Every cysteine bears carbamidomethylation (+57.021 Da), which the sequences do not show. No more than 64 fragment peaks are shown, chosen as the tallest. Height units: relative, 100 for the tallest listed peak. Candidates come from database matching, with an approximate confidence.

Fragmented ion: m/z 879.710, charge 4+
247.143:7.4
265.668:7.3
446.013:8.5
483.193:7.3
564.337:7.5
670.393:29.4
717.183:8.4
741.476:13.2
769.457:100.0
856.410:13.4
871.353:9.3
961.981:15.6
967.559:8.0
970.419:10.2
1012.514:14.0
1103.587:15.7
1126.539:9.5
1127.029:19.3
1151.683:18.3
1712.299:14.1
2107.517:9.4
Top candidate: RLAISEVPTLAIDDVVILENSSVM[Oxidation]HDEAVAHR
Confidence: 60%
Other candidates: -
Precursor neutral mass: 3514.811 Da
Annotation:
247.143:7.4 (?)
265.668:7.3 (?)
446.013:8.5 (?)
483.193:7.3 (?)
564.337:7.5 (?)
670.393:29.4 (b6)
717.183:8.4 (?)
741.476:13.2 (?)
769.457:100.0 (b7)
856.410:13.4 (?)
871.353:9.3 (?)
961.981:15.6 (y17²⁺)
967.559:8.0 (b9)
970.419:10.2 (?)
1012.514:14.0 (?)
1103.587:15.7 (?)
1126.539:9.5 (y20²⁺)
1127.029:19.3 (?)
1151.683:18.3 (b11)
1712.299:14.1 (?)
2107.517:9.4 (?)

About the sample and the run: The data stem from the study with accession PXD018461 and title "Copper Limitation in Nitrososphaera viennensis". The sample was taken from Nitrososphaera viennensis EN76. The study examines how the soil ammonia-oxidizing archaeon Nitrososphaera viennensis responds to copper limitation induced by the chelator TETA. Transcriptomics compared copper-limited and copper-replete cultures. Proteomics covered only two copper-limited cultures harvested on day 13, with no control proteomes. Digestion protease: trypsin. Measurements were performed with Q Exactive Plus as the instrument. Fragment m/z values are singly charged equivalents where a charge could be assigned, and as recorded otherwise.